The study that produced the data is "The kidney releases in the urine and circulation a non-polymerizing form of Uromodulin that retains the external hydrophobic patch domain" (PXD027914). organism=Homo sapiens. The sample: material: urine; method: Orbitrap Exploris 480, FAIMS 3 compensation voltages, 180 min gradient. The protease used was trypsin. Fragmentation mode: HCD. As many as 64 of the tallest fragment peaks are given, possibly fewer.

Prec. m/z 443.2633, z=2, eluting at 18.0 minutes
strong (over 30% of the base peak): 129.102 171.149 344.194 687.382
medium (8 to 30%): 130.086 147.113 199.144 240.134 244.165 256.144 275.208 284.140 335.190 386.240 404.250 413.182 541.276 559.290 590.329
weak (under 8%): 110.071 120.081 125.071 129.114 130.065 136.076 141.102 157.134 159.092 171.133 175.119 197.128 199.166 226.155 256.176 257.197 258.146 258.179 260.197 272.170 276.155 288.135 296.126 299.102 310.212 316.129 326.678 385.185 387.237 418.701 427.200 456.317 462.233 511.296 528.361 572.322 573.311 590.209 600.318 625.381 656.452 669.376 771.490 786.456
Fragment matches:
* 147.11 = y1 +K
* 275.21 = y2 +K
* 404.25 = y3 +E
* 590.33 = y4 +W
* 687.38 = y5 +P
* 344.19 = y5++
* 786.46 = y6 +V
* 199.14 = b2 +VV
* 129.10 = y1-H2O
* 130.09 = y1-NH3
* 257.20 = y2-H2O
* 258.18 = y2-NH3
* 386.24 = y3-H2O
* 572.32 = y4-H2O
* 669.38 = y5-H2O
* 335.19 = y5-H2O++
* 171.15 = a2
* 197.13 = internal VP
* 240.13 = internal EK-H2O
* 256.14 = internal PW-CO
* 258.15 = internal EK
* 284.14 = internal PW
* 288.14 = internal WE-CO
* 316.13 = internal WE
* 413.18 = internal PWE
* 541.28 = internal PWEK
* 159.09 = imm(W)
Interpretation: VVPWEKK [99%]
Mods: none | Molecular formula: C43H68N10O10 | Theoretical neutral mass: 884.5120 Da | Precursor mass error: +0.1 ppm | Explained intensity: 85% | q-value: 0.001 | Organism: Homo sapiens | Measured neutral mass: 884.512 Da | Termini: one end was not made by the enzyme